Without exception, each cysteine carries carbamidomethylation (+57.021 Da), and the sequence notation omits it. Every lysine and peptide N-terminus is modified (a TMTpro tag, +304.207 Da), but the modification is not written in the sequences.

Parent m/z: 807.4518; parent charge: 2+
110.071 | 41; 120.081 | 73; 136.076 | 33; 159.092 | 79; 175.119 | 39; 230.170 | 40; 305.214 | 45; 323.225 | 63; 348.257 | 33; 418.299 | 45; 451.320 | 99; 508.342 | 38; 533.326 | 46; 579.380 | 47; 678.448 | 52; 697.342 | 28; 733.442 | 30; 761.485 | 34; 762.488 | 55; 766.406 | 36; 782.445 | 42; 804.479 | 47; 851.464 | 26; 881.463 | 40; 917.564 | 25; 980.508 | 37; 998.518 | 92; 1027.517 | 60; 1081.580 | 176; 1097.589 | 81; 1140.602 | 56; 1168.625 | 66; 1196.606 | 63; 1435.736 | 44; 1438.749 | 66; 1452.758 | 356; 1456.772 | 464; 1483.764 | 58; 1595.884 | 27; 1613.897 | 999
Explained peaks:
  175.119 y1 +R
  697.342 y6
  881.463 y8 +AL
  1081.580 y10 +SI
  1196.606 y11 +D
  418.299 b1 +L
  533.326 b2 +D
  733.442 b4 +SI
  804.479 b5 +A
  917.564 b6 +L
  1613.897 precursor
  120.081 imm(F)
  305.214 intact tag
Likeliest peptide: LDSIALGFNFGR
Certainty: 0.99
Lower-ranked matches: nothing close
PTMs: only the fixed ones | Precursor error: -0.5 ppm | Matched intensity: 44% | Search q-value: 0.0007 | Source protein: Microtubule-associated protein 2 (Map2, P15146) | Position in protein: 712-723 | Protein's organism: Rattus norvegicus | Neutral mass: 1612.889 Da | Stretches of unproven order: S3-I4, G7-G11

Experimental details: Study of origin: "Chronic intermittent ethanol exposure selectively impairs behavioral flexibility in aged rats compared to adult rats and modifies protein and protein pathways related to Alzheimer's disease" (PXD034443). The material is from Rattus norvegicus. Proteins were digested with trypsin. The peptides were measured on Q Exactive HF.